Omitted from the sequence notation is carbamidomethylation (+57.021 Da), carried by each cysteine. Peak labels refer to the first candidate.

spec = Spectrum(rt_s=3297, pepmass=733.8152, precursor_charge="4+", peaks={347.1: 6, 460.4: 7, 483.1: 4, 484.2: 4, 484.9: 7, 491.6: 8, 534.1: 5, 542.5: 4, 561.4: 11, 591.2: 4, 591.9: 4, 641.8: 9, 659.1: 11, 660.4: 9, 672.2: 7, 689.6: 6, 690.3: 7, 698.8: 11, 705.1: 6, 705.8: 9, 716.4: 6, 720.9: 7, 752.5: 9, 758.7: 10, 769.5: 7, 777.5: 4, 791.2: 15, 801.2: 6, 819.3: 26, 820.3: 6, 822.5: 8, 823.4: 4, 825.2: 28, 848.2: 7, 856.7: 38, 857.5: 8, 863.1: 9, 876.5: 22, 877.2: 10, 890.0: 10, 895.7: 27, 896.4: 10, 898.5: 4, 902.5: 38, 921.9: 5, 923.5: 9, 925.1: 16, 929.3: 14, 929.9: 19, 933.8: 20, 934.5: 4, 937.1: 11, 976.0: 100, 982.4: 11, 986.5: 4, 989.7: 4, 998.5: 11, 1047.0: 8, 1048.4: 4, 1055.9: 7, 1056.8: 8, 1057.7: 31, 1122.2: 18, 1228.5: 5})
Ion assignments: 347.1 is y3; 484.9 is b8-H3PO4++; 491.6 is y8++; 542.5 is b9-H3PO4++; 561.4 is y5; 591.2 is b9++; 659.1 is b5; 672.2 is y6-H2O; 690.3 is y6; 758.7 is y19+++ or b19-H3PO4+++; 791.2 is b19+++; 819.3 is y7; 820.3 is y7 isotope; 825.2 is b20+++; 876.5 is y15++; 895.7 is b22+++; 902.5 is b15++; 929.3 is b23+++; 933.8 is y16++; 937.1 is b7; 976.0 is b16++; 982.4 is y8; 998.5 is y17++; 1047.0 is y18-H2O++; 1055.9 is y18++; 1057.7 is b17++; 1122.2 is b18++
Potential peptides:
* RGS[+79.9663]MFYDEDGDLAHEFYEETIVTK (65%)
* RGSMFY[+79.9663]DEDGDLAHEFYEETIVTK (35%)
Protein match: Tumor suppressor candidate 2 (Tusc2, Q9WVF8) | Position in protein: 48-71 | Protein's organism: Mus musculus | Observed mass: 2931.232 Da

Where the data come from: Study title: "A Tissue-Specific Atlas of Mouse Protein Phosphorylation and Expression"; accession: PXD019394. Sample organism: Mus musculus. Experimental condition: run type: fraction series; material: testis; extract: phosphopeptides, SCX-IMAC enrichment; fraction: 10. The proteins had been digested by trypsin. Spectra were acquired by CID fragmentation; the instrument was LTQ Orbitrap. Fragment m/z values are accurate only to about 0.5.